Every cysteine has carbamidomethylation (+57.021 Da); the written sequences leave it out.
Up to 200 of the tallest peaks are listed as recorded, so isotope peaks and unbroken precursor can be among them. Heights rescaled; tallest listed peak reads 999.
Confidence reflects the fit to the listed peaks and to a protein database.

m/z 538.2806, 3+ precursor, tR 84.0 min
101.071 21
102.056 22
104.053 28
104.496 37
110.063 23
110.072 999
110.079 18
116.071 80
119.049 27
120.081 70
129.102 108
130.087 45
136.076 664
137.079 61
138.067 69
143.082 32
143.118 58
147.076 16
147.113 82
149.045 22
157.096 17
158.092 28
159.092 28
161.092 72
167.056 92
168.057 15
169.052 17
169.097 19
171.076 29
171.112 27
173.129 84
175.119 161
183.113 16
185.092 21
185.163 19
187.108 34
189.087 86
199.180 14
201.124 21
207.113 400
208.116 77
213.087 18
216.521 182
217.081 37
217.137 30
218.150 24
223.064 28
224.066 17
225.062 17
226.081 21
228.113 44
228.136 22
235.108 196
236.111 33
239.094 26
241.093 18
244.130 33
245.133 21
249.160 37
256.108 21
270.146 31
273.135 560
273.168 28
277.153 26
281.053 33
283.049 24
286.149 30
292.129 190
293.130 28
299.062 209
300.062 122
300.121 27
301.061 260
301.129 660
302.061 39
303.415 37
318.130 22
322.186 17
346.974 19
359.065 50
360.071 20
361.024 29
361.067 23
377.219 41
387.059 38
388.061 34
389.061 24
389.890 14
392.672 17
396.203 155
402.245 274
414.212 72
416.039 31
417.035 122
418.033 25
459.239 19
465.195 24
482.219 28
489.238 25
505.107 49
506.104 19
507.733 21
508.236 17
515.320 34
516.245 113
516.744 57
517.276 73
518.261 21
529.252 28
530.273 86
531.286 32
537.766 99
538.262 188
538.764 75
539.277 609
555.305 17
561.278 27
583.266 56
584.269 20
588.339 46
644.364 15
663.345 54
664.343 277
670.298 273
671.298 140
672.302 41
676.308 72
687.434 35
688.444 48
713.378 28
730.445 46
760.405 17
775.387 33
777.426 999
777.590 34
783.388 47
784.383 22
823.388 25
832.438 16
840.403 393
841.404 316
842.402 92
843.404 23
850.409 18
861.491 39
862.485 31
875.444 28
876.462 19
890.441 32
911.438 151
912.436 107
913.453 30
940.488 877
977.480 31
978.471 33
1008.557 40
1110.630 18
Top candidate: STVSETFMSKPSIAK
Probability correct: 0.90
Formula: C70H117N17O24S
Calculated mass: 1611.8178 Da
Precursor mass error: +1.3 ppm
Backbone bonds with an ion: 9 of 14
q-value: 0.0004
Residues whose order the peaks leave open: S1-T2, S4-E5, S9-K10, P11-I13
Assignments:
102.056,immonium E
104.053,immonium M
120.081,immonium F
129.102,y1-18
130.087,y1-17
147.113,y1
161.092,a2
171.076,b2-18
189.087,b2
201.124,y2-17
218.150,y2
249.160,y5-18^2+
270.146,b3-18
515.320,y5
555.305,y10^2+
663.345,y12^2+
730.445,y7
861.491,y8
1008.557,y9
Further peaks fit a co-eluting peptide: YAGLSTCFR (2+), giving y1 175.119, b2 235.108, b3 292.129, y2 322.186, y3 482.219, y4 583.266, y5 670.298, y6 783.388, y7 840.403, y8 911.438

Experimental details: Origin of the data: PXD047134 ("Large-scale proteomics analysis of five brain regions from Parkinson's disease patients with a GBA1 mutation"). The origin of the sample is Homo sapiens. Sample details: material: brain tissue; clinical group: idiopathic Parkinson's disease. Cleaved with trypsin. Spectra were acquired by HCD fragmentation; the instrument was Q Exactive HF.